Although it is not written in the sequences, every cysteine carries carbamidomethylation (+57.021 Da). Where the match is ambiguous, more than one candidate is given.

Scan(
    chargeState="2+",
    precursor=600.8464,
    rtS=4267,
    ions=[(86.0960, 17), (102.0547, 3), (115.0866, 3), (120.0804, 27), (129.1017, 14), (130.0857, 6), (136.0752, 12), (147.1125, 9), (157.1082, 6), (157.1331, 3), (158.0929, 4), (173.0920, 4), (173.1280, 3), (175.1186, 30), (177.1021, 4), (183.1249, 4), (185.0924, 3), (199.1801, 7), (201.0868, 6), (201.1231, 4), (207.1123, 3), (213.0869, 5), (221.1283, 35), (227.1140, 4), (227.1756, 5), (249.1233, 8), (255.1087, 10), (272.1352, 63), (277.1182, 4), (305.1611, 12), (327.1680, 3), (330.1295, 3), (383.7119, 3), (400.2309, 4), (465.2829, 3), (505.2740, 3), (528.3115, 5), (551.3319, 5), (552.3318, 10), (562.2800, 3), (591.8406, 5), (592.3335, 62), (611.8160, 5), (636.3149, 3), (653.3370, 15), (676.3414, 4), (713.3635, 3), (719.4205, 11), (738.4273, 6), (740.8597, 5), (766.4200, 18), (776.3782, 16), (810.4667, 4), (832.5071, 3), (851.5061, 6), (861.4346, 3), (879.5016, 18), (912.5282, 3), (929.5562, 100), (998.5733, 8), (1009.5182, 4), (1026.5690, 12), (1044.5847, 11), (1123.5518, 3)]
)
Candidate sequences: {"RDPLGNLIFR": "99%"}
PTMs: none; Molecular formula: C54H89N17O14; Explained intensity: 70%; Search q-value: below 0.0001; Observed mass: 1199.678 Da; Order taken from the database: G5-N6
Ion assignments:
imm. L/I 86.0960
imm. F 120.0804
y(1)-H2O 157.1082
y(1)-NH3 158.0929
y(1) 175.1186
internal DP-CO 185.0924
internal LI-CO 199.1801
internal DP 213.0869
internal LI 227.1756
b(2)-NH3 255.1087
b(2) 272.1352
y(2)-NH3 305.1611
b(6)++ 327.1680
b(7)++ 383.7119
y(8)++ 465.2829
b(9)-NH3++ 505.2740
precursor-H2O++ 591.8406
precursor-NH3++ 592.3335
b(6)-NH3 636.3149
b(6) 653.3370
y(6) 719.4205
a(7) 738.4273
b(7) 766.4200
y(7) 832.5071
a(8) 851.5061
b(8) 879.5016
y(8)-NH3 912.5282
y(8) 929.5562
a(9) 998.5733
b(9) 1026.5690
y(9) 1044.5847

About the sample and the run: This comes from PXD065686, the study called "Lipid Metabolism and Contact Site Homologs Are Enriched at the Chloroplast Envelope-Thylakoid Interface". The sample was obtained from Lathyrus oleraceus. Experimental condition: material: chloroplast membrane fraction; extract: sucrose gradient membrane fraction, in-gel tryptic digest. Peptides were generated by digestion with trypsin. Instrument of acquisition: Orbitrap Eclipse.